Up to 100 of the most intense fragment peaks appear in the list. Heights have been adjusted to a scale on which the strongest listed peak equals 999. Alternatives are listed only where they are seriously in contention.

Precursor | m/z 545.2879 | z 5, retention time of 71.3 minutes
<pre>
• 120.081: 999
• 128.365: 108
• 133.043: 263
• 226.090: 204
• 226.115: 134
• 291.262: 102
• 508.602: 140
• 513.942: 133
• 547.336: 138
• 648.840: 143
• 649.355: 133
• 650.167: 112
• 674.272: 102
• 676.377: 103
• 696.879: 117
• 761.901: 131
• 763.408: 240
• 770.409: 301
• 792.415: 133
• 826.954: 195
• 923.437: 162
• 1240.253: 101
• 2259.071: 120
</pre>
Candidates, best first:
- KDPNAPKRPPSGFFLFC[+57.0215]SEFRPK	very likely
Modifications: carbamidomethylation on C17
Formula: C126H188N34O32S
Precursor mass error: +6.7 ppm
Matched intensity: 68%
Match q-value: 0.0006
Observed mass: 2721.403 Da
Ion assignments: 120.081: imm. F; 770.409: b14 2+; 133.043: imm. C(cam); 763.408: y6; 826.954: b15 2+; 923.437: y7; 547.336: y4; 226.115: b2-H2O; 513.942: b14 3+; 761.901: b14-NH3 2+; 696.879: b13 2+; 676.377: y5

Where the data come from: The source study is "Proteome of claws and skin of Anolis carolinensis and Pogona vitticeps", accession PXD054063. Species in the dataset: Anolis carolinensis and Pogona vitticeps. Tissue lysed in urea/thiourea/CHAPSO/DTT at 70 °C, homogenized, reduced, alkylated, SP3 bead cleanup, trypsin/LysC digestion, SPE; nano-LC Ultimate 3000 with Orbitrap Exploris 480 and FAIMS. Sample conditions: material: back skin. The protease here was trypsin. Mass spectrometer Orbitrap Exploris 480, fragmentation HCD.